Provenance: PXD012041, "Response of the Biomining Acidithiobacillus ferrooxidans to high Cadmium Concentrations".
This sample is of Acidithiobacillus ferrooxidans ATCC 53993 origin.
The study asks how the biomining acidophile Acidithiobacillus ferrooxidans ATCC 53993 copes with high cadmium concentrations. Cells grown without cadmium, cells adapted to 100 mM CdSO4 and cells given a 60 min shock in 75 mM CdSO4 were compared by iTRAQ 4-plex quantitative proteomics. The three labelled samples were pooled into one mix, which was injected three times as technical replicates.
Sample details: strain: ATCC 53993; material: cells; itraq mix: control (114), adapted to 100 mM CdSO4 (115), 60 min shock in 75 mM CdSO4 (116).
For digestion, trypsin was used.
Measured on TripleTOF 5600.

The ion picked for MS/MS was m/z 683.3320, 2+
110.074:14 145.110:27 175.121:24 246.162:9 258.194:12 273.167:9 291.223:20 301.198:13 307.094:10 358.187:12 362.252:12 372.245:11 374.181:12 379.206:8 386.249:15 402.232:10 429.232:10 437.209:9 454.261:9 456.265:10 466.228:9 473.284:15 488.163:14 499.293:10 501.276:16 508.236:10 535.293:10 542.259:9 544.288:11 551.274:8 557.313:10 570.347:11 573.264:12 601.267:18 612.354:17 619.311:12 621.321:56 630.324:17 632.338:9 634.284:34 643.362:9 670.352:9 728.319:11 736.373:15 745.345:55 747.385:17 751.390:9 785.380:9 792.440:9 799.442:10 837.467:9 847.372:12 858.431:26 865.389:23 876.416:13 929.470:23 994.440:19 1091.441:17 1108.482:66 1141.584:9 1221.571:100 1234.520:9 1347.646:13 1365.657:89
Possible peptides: {"[iTRAQ4plex]-LNEEDLAIC[Methylthio]R": "99%"}
Mods: an iTRAQ 4-plex tag on the N-terminus and methylthio (MMTS) blocking on C9; Formula: C53[13C]3H96N15[15N]O19S2; Calculated mass: 1364.6550 Da; Mass error: -4.1 ppm; Intensity explained: 47%; Backbone bonds with an ion: 8 of 9; Precursor neutral mass: 1364.649 Da
Matched peaks:
145.110 intact tag
175.121 y1
258.194 b1
307.094 y2-NH3
473.284 a3
488.163 int NEED
501.276 b3
508.236 y4
621.321 y5
630.324 b4
728.319 b5-NH3
745.345 b5
847.372 y7-H2O
858.431 b6
865.389 y7
929.470 b7
994.440 y8
1091.441 y9-NH3
1108.482 y9
1365.657 precursor